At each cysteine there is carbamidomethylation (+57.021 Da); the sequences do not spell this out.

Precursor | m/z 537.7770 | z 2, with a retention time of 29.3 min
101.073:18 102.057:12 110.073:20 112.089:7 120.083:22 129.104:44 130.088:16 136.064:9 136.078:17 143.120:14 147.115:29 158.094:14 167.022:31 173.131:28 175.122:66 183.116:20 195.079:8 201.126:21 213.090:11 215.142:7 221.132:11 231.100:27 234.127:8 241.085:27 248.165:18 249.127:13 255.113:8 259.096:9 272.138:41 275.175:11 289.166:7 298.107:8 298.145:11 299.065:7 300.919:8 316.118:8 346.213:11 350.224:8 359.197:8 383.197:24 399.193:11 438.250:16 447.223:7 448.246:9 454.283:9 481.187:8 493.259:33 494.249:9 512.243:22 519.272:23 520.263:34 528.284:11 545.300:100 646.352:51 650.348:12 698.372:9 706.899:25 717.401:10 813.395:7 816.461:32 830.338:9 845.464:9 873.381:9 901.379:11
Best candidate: EEGLTPAETK 0.99
Modifications: none; Formula: C45H75N11O19; Matched intensity: 38%; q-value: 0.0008; Protein match: UPF0291 protein BTBSAS_100005 (BTBSAS_100005, A0A1D2LT98); Protein's organism: Brochothrix thermosphacta; Stretches of unproven order: A7-E8
Annotation: 102.06 [a1], 129.10 [y1-18], 130.09 [y1-17], 147.12 [y1], 231.10 [a2], 241.09 [b2-18], 248.17 [y2], 259.10 [b2], 298.11 [b3-18], 298.15 [internal PAE], 316.12 [b3], 359.20 [y3-18], 399.19 [internal TPAE], 448.25 [y4], 512.24 [b5-18], 545.30 [y5], 646.35 [y6], 816.46 [y8]

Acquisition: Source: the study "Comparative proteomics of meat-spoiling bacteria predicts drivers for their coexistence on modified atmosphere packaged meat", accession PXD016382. Sample details: material: bacterial cells; medium: meat simulation medium; time: exponential growth phase. Proteins were proteolysed with trypsin. Tandem mass spectra were obtained on Q Exactive HF-X by means of HCD fragmentation.